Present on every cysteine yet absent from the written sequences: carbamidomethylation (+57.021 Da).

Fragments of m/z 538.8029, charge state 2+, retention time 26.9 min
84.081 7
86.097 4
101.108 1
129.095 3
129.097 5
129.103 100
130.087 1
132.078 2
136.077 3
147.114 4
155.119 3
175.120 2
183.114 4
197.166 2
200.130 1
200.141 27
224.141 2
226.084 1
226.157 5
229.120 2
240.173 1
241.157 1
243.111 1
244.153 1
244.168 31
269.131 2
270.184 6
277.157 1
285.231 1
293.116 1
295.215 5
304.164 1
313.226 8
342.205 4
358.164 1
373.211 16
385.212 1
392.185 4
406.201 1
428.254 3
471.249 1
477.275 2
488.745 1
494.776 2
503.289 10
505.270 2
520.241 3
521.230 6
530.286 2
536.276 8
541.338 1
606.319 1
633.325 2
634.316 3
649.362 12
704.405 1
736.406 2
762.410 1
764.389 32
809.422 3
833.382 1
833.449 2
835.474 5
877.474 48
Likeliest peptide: unknown

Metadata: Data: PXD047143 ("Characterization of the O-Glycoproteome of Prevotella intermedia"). Sample organism: Prevotella intermedia ATCC 25611 = DSM 20706. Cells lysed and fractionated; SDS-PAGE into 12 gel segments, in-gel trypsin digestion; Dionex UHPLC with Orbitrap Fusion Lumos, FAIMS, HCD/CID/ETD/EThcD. Conditions of this sample: strain: ATCC 25611. Cleavage enzyme: trypsin. Measured on Orbitrap Fusion Lumos.